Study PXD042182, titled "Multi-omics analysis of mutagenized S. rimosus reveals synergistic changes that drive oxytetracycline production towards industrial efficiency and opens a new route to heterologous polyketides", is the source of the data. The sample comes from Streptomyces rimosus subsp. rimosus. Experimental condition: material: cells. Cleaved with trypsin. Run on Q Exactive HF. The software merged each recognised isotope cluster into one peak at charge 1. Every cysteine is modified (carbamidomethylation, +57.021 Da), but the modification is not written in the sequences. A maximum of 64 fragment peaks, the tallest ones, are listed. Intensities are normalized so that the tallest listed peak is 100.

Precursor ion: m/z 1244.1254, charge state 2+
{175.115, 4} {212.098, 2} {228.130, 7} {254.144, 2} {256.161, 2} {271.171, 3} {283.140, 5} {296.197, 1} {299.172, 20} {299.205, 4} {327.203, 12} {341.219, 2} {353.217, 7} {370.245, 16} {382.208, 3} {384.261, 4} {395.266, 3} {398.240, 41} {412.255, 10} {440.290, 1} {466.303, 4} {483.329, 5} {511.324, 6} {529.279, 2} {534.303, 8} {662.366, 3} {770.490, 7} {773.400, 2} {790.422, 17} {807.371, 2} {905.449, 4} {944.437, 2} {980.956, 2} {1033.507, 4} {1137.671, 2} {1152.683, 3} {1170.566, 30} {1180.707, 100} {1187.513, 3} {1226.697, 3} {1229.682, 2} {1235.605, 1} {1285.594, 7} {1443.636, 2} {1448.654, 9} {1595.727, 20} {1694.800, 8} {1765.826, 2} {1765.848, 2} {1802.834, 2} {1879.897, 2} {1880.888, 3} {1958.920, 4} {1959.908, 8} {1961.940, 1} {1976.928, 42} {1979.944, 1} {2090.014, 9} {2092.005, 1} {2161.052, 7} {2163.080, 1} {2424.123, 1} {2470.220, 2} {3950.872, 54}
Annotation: 283.14 is int(PNA); 327.20 is b4+; 370.25 is a5+; 382.21 is int(PNAV); 398.24 is b5+; 483.33 is a6+; 511.32 is b6+; 529.28 is int(PNAVF); 534.30 is y4+; 662.37 is y6+; 773.40 is y7-NH3+; 790.42 is y7+; 905.45 is y8+; 1033.51 is y9+; 1170.57 is y10+; 1235.61 is parent-NH3++; 1285.59 is y11+; 1448.65 is y12+; 1595.73 is y13+; 1694.80 is y14+; 1765.83 is y15+; 1958.92 is y17-H2O+; 1959.91 is y17-NH3+; 1976.93 is y17+; 2090.01 is y18+; 2161.05 is y19+
Call: AGVVAIPNAVFYDHQDQGAPYVR
P(correct): 99%
Other candidates: nothing close
Formula: C113H167N31O33
Cleavages seen: 14 of 22
From protein: N-succinyldiaminopimelate aminotransferase DapC (dapC, A0ABY3Z2N7)
Residues: 350-372